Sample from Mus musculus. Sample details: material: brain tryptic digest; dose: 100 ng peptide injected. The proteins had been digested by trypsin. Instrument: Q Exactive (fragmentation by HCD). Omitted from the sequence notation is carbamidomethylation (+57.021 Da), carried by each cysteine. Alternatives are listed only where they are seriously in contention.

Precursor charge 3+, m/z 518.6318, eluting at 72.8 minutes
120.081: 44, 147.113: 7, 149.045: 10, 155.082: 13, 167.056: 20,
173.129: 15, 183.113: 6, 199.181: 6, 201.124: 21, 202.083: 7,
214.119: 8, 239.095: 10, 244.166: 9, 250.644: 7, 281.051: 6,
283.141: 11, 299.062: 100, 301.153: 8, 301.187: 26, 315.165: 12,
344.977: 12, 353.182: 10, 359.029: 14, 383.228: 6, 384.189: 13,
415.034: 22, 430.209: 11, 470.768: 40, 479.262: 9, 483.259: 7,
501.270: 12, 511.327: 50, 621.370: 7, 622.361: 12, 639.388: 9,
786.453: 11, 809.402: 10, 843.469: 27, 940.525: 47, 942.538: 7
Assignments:
147.113	y1 +K
244.166	y2 +P
301.187	y3 +G
511.327	y5 +PI
639.388	y6 +Q
786.453	y7 +F
843.469	y8 +G
940.525	y9 +P
470.768	y9 2+
201.124	b2 +VT
501.270	b5 +VNS
622.361	y6-NH3
183.113	b2-H2O
483.259	b5-H2O
173.129	a2
155.082	internal PG
202.083	internal NS
214.119	internal VN
283.141	internal VNS-H2O
301.153	internal VNS
315.165	internal TVN
430.209	internal PGFQ
120.081	imm F
Top candidate: VTVNSLPGFQPIGPK (99%)
Explained intensity: 61%
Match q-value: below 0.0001
From protein: Purkinje cell protein 2 (Pcp2, P12660)
Position in protein: 67-81
Precursor neutral mass: 1552.874 Da
Residues the ladder does not order: V1-T2, V3-S5, P11-I12